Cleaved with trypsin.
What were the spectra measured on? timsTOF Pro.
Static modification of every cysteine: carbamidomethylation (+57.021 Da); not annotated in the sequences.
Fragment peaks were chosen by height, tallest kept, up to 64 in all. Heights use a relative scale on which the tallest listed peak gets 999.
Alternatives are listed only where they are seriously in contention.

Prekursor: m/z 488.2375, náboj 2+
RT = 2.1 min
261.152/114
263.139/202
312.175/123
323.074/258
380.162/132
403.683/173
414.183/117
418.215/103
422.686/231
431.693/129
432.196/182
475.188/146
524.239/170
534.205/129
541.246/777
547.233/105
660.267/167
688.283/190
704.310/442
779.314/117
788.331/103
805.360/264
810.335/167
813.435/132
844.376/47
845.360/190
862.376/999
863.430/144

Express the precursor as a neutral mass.
Take the m/z, subtract 1.00728, multiply what remains by 2, and you get 974.460 Da.

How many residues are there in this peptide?
Its length is 8 residues.

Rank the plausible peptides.
* IGTYNDHR | firm

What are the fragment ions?
862.376 [y7], 541.246 [y4], 704.310 [y5], 805.360 [y6], 422.686 [y7-18^2], 431.693 [y7^2], 312.175 [y2], 788.331 [y6-17]

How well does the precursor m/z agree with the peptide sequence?
Compared with the calculated m/z (488.2358), the error amounts to +3.5 ppm.

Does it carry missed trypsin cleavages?
There are none.

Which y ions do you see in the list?
y2, y4, y5, y6 and y7.